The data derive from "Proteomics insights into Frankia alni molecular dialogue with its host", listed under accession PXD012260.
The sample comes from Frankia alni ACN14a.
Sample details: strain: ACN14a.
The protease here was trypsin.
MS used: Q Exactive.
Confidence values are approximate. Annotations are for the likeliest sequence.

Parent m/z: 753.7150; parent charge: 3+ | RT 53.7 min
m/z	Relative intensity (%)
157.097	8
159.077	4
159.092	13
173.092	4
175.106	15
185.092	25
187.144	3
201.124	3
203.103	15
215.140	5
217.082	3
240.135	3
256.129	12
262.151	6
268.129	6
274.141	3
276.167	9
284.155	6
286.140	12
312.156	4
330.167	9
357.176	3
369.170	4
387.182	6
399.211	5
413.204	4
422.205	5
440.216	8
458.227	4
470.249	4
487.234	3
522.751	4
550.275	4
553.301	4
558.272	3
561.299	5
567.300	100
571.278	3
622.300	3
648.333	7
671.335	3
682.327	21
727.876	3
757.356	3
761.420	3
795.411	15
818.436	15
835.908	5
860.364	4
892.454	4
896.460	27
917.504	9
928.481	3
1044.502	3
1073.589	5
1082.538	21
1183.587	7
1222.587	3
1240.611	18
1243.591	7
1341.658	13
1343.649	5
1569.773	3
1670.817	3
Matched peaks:
y2 +SR	262.15
y3 +H	399.21
y4 +A	470.25
y5 +P	567.30
y5^2	284.16
y6 +D	682.33
y7 +I	795.41
y8 +T	896.46
y9 +W	1082.54
y10 +T	1183.59
y11 +G	1240.61
y12 +T	1341.66
y12^2	671.34
y13^2 +L	727.88
y14 +D	1569.77
y15 +T	1670.82
y15^2	835.91
y16^2 +L	892.45
b2 +TT	203.10
y5-NH3	550.28
y8-NH3^2	440.22
y11-H2O	1222.59
b2-H2O	185.09
b3-H2O	286.14
b5-H2O	458.23
a2	175.11
internal TG	159.08
internal TA	173.09
internal LT-CO	187.14
internal LT	215.14
internal TD	217.08
internal TTA-H2O	256.13
internal TTA	274.14
internal LTD-H2O	312.16
internal LTD	330.17
imm(W)	159.09
First choice: TTTTALTDLTGTWTIDPAHSR
Confidence: confident, 99%
Monoisotopic mass: 2258.1179 Da; Mass error: +2.3 ppm; Intensity explained: 75%; Bonds covered: 16 of 20; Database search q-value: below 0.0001; From protein: Lipid/polyisoprenoid-binding YceI-like domain-containing protein (FRAAL1996, Q0RP88); Residues: 2-22; Order not fixed by the main ion series: T3-A5, S20-R21